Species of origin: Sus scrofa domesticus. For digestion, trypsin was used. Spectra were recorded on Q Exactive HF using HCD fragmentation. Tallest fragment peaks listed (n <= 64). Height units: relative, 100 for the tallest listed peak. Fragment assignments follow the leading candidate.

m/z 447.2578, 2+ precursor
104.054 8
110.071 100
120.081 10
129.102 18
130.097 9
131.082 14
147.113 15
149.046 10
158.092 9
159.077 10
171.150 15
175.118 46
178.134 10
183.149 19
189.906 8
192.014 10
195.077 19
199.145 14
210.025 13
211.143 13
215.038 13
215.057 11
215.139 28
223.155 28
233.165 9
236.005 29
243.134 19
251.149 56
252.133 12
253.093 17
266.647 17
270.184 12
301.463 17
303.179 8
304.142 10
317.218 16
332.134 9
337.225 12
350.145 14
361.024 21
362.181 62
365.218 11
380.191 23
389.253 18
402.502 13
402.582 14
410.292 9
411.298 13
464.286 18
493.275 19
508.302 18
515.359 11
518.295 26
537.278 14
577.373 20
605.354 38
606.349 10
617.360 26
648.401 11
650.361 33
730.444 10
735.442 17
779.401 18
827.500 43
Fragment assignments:
577.373  y5
129.102  y1-H2O
464.286  y4
735.442  y7
317.218  y3
147.113  y1
131.082  a2
648.401  y6
120.081  immonium F
159.077  b2
Proposed peptide: ASSAIFGLK (fairly confident)
Modified residues: none | Molecular formula: C41H68N10O12 | Calculated mass: 892.5018 Da | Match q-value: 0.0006 | Order not shown by the fragments: A1-S2, G7-L8